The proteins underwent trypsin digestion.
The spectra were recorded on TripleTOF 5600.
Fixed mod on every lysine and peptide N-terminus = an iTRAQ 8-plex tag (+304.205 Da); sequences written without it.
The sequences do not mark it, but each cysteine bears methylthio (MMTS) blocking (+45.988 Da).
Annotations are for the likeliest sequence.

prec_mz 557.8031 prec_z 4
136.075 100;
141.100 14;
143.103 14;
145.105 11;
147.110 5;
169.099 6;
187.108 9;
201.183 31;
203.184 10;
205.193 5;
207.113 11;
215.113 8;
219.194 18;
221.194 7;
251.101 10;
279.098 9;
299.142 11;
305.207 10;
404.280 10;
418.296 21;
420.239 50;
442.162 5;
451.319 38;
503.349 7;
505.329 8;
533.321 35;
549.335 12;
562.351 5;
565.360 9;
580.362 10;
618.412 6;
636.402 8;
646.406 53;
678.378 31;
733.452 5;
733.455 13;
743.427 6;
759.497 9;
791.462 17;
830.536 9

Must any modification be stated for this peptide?
No, nothing to report.

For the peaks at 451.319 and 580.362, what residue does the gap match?
Taking the difference yields 129.043, in agreement with glutamate (E), residue mass 129.043.

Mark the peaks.
136.075  imm Y
646.406  b3
420.239  b1
451.319  y1
533.321  b2
251.101  YD-CO internal
580.362  y2
759.497  b4
279.098  YD internal
830.536  b5
505.329  a2
618.412  a3
743.427  y3
442.162  YYD internal
562.351  y2-H2O

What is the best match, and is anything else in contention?
DLLIAYYDVDYEK, 99%

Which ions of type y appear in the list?
y1, y2 and y3.

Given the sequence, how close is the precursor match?
Expected m/z 557.8041; deviation -1.8 ppm.

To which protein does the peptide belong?
Protein disulfide-isomerase A3 (PDIA3, P30101), residues 259 to 271.

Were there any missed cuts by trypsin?
Missed sites: 0.